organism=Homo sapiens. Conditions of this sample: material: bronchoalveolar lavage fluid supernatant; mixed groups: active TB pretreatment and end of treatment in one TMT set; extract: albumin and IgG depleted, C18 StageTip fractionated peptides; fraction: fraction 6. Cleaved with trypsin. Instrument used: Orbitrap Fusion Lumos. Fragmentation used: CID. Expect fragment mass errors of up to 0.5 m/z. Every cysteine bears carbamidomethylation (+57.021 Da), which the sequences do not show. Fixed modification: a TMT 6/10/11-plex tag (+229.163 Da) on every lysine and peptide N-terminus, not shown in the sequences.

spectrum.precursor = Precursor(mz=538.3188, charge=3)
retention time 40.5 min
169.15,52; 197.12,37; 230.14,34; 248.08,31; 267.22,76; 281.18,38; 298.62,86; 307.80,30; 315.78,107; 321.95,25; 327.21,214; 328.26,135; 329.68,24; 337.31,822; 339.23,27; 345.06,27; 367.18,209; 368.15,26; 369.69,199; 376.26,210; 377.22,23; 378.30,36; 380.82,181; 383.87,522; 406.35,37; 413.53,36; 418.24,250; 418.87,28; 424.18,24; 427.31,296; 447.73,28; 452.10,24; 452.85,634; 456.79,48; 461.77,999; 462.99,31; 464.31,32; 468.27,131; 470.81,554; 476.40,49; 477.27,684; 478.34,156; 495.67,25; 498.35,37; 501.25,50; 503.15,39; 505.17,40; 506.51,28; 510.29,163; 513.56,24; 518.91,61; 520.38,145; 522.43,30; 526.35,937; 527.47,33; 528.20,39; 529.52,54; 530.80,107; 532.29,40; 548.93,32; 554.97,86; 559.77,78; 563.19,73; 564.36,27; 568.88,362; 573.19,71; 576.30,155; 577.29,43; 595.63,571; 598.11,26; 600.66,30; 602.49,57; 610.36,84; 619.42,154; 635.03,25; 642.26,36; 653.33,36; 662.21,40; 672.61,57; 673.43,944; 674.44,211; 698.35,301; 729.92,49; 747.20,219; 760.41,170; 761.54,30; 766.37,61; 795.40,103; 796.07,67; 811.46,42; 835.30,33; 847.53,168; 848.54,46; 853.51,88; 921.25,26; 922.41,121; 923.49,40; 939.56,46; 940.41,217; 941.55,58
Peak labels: 376.26 = y1+ +K; 477.27 = y2+ +T; 576.30 = y3+ +V; 673.43 = y4+ +P; 337.31 = y4++; 760.41 = y5+ +S; 380.82 = y5++; 847.53 = y6+ +S; 468.27 = b2+ +TH; 298.62 = b3++ +Q; 653.33 = b4+ +G; 327.21 = b4++; 766.37 = b5+ +L; 383.87 = b5++; 853.51 = b6+ +S; 427.31 = b6++; 940.41 = b7+ +S; 470.81 = b7++; 568.88 = b9++ +PV; 619.42 = b10++ +T; 418.24 = b6-H2O++; 461.77 = b7-H2O++; 510.29 = b8-H2O++; 610.36 = b10-H2O++; 377.22 = y1+ M+1; 478.34 = y2+ M+1; 577.29 = y3+ M+1; 674.44 = y4+ M+1; 761.54 = y5+ M+1; 848.54 = y6+ M+1; 941.55 = b7+ M+1
Call: THQGLSSPVTK
Estimated confidence: 0.99
Mods: only the fixed ones | Elemental formula: C65[13C]8H123N17[15N]2O21 | Calculated monoisotopic mass: 1611.9350 Da | Intensity explained: 57% | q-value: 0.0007 | Peptide ends: one end was not made by the enzyme